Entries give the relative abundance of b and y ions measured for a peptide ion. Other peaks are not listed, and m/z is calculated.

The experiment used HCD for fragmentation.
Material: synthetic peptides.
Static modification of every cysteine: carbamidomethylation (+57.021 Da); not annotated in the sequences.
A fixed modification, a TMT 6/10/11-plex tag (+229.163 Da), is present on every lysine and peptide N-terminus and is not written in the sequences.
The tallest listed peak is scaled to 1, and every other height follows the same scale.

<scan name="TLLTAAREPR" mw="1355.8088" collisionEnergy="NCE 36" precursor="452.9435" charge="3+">
<mz_array>175.1190 272.1717 314.6799 331.2179 350.1985 400.7223 401.2143 444.3019 457.2643 478.8082 513.8063 543.3295 557.3860 591.8558 658.4337 699.3896 729.4708 800.5079 913.5214</mz_array>
<intensity_array>0.25 1.00 0.01 0.14 0.02 0.01 0.04 0.38 0.01 0.28 0.04 0.23 0.21 0.03 0.10 0.01 0.06 0.05 0.01</intensity_array>
<label>"y(1)" "y(2)" "y(5)(2+)" "b(1)" "y(6)(2+)" "y(7)(2+)" "y(3)" "b(2)" "y(8)(2+)" "b(7)(2+)" "y(9)(2+)" "b(8)(2+)" "b(3)" "b(9)(2+)" "b(4)" "y(6)" "b(5)" "b(6)" "y(8)"</label>
</scan>

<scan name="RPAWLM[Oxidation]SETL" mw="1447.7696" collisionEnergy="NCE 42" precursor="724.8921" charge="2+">
<mz_array>132.1019 233.1496 386.2713 427.2659 483.3241 500.7836 544.2996 554.3612 608.8209 740.4405 853.5246</mz_array>
<intensity_array>0.42 0.87 0.71 1.00 0.03 0.40 0.12 0.17 0.16 0.49 0.38</intensity_array>
<label>"y(1)" "y(2)" "b(1)" "b(5)(2+)" "b(2)" "b(6)(2+)" "b(7)(2+)" "b(3)" "b(8)(2+)" "b(4)" "b(5)"</label>
</scan>

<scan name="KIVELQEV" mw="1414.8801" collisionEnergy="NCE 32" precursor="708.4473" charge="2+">
<mz_array>118.0863 247.1288 375.1874 464.8152 521.3572 585.3865 587.4281 649.9078 799.5806 928.6232 1041.7073 1169.7659</mz_array>
<intensity_array>0.05 0.03 0.04 0.75 0.52 1.00 0.09 0.80 0.06 0.14 0.09 0.04</intensity_array>
<label>"y(1)" "y(2)" "y(3)" "b(4)(2+)" "b(5)(2+)" "b(6)(2+)" "b(1)" "b(7)(2+)" "b(3)" "b(4)" "b(5)" "b(6)"</label>
</scan>

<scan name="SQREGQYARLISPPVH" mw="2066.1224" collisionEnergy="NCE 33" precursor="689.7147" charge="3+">
<mz_array>156.0768 352.1979 449.2507 653.3467 669.3699 766.4308 809.9468 906.9995 956.5338</mz_array>
<intensity_array>1.00 0.03 0.06 0.02 0.02 0.02 0.08 0.05 0.50</intensity_array>
<label>"y(1)" "y(3)" "y(4)" "b(9)(2+)" "y(12)(2+)" "b(11)(2+)" "b(12)(2+)" "b(14)(2+)" "b(15)(2+)"</label>
</scan>

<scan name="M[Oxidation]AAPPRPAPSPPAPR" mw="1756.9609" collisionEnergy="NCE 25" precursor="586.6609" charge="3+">
<mz_array>175.1190 272.1717 361.2032 377.2056 435.2469 445.2481 448.2427 519.2798 537.3143 611.3342 620.3515 655.8701 691.3886 721.3992 743.9055 792.4363 889.4890</mz_array>
<intensity_array>0.09 0.03 0.08 0.08 1.00 0.07 0.06 0.26 0.08 0.10 0.16 0.13 0.28 0.16 0.46 0.10 0.72</intensity_array>
<label>"y(1)" "y(2)" "y(7)(2+)" "b(1)" "b(6)(2+)" "y(9)(2+)" "b(2)" "b(3)" "y(5)" "b(10)(2+)" "y(12)(2+)" "y(13)(2+)" "y(14)(2+)" "y(7)" "b(13)(2+)" "y(8)" "y(9)"</label>
</scan>

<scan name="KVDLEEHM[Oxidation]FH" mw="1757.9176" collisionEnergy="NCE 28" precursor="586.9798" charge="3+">
<mz_array>156.0768 294.2177 303.1452 343.7519 401.2654 450.1806 457.8074 522.3287 586.8500 587.4281 655.3795 716.2820 728.8972 802.4313 958.4088 1043.6501 1172.6927</mz_array>
<intensity_array>1.00 0.04 0.24 0.03 0.40 0.05 0.03 0.16 0.97 0.39 0.47 0.01 0.25 0.21 0.03 0.02 0.04</intensity_array>
<label>"y(1)" "b(1)(2+)" "y(2)" "b(2)(2+)" "b(3)(2+)" "y(3)" "b(4)(2+)" "b(5)(2+)" "b(6)(2+)" "b(1)" "b(7)(2+)" "y(5)" "b(8)(2+)" "b(9)(2+)" "y(7)" "b(5)" "b(6)"</label>
</scan>

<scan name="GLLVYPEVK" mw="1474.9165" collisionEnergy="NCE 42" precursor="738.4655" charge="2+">
<mz_array>287.1917 351.2234 376.2757 400.2757 475.3441 513.3598 604.3867 612.4282 701.4395 775.4915 864.5028 963.5712 1001.5869 1076.6553 1100.6553</mz_array>
<intensity_array>0.39 0.02 0.41 0.78 0.28 1.00 0.06 0.62 0.57 0.19 0.19 0.04 0.03 0.02 0.01</intensity_array>
<label>"b(1)" "y(4)(2+)" "y(1)" "b(2)" "y(2)" "b(3)" "y(3)" "b(4)" "y(4)" "b(5)" "y(5)" "y(6)" "b(7)" "y(7)" "b(8)"</label>
</scan>

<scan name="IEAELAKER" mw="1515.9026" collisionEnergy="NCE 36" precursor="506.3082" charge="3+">
<mz_array>175.1190 304.1616 331.2133 343.2543 366.7319 423.2740 472.2969 487.7953 523.3138 543.3340 587.8351 607.3815 661.4194 671.9028 672.3766 732.4565 785.4606 845.5406 856.4977 974.5832 1045.6204 1174.6630</mz_array>
<intensity_array>0.61 0.04 0.02 0.16 0.06 0.66 0.24 0.02 0.33 0.27 0.33 0.28 0.03 0.64 1.00 0.06 0.17 0.05 0.09 0.05 0.05 0.09</intensity_array>
<label>"y(1)" "y(2)" "y(3)(2+)" "b(1)" "y(4)(2+)" "y(5)(2+)" "b(2)" "y(6)(2+)" "y(7)(2+)" "b(3)" "y(8)(2+)" "b(7)(2+)" "y(3)" "b(8)(2+)" "b(4)" "y(4)" "b(5)" "y(5)" "b(6)" "y(6)" "y(7)" "y(8)"</label>
</scan>

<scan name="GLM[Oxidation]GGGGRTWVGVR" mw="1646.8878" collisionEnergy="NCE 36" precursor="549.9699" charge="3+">
<mz_array>175.1190 274.1874 287.1917 308.6819 331.2088 359.2057 400.2757 430.2773 437.2563 465.7670 466.2527 494.2778 516.7766 522.7885 547.3112 551.2993 604.3326 609.8162 616.3566 624.8170 659.3504 661.3541 687.8611 717.4042 737.3953 775.3970</mz_array>
<intensity_array>1.00 0.02 0.10 0.01 0.30 0.03 0.24 0.29 0.02 0.04 0.07 0.05 0.02 0.09 0.05 0.23 0.03 0.09 0.33 0.01 0.07 0.04 0.29 0.43 0.11 0.03</intensity_array>
<label>"y(1)" "y(2)" "b(1)" "y(5)(2+)" "y(3)" "y(6)(2+)" "b(2)" "y(4)" "y(7)(2+)" "y(8)(2+)" "b(8)(2+)" "y(9)(2+)" "b(9)(2+)" "y(10)(2+)" "b(3)" "y(11)(2+)" "b(4)" "b(10)(2+)" "y(5)" "y(12)(2+)" "b(11)(2+)" "b(5)" "b(12)(2+)" "y(6)" "b(13)(2+)" "b(7)"</label>
</scan>

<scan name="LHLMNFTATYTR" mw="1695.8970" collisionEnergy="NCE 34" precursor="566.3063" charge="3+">
<mz_array>175.1190 220.1186 240.6602 276.1666 297.2023 343.2543 362.7225 419.7440 439.2299 480.3132 493.2782 540.2776 593.3973 611.3148 712.3624 724.4377 838.4807 859.4308 973.4738 1104.5143</mz_array>
<intensity_array>0.11 0.01 0.22 0.03 0.40 0.14 0.13 0.51 0.07 1.00 0.11 0.21 0.39 0.47 0.46 0.11 0.09 0.20 0.27 0.06</intensity_array>
<label>"y(1)" "y(3)(2+)" "b(2)(2+)" "y(2)" "b(3)(2+)" "b(1)" "b(4)(2+)" "b(5)(2+)" "y(3)" "b(2)" "b(6)(2+)" "y(4)" "b(3)" "y(5)" "y(6)" "b(4)" "b(5)" "y(7)" "y(8)" "y(9)"</label>
</scan>

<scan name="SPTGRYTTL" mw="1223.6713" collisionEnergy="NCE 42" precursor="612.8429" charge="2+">
<mz_array>132.1019 233.1496 317.2022 334.1973 364.7163 414.2550 446.2479 454.7455 496.7718 515.3027 547.2956 572.3242 653.3617 710.3832 811.4308 908.4836</mz_array>
<intensity_array>0.11 0.34 1.00 0.03 0.52 0.02 0.04 0.02 0.09 0.45 0.16 0.31 0.04 0.16 0.09 0.73</intensity_array>
<label>"y(1)" "y(2)" "b(1)" "y(3)" "b(5)(2+)" "b(2)" "b(6)(2+)" "y(8)(2+)" "b(7)(2+)" "b(3)" "b(8)(2+)" "b(4)" "y(5)" "y(6)" "y(7)" "y(8)"</label>
</scan>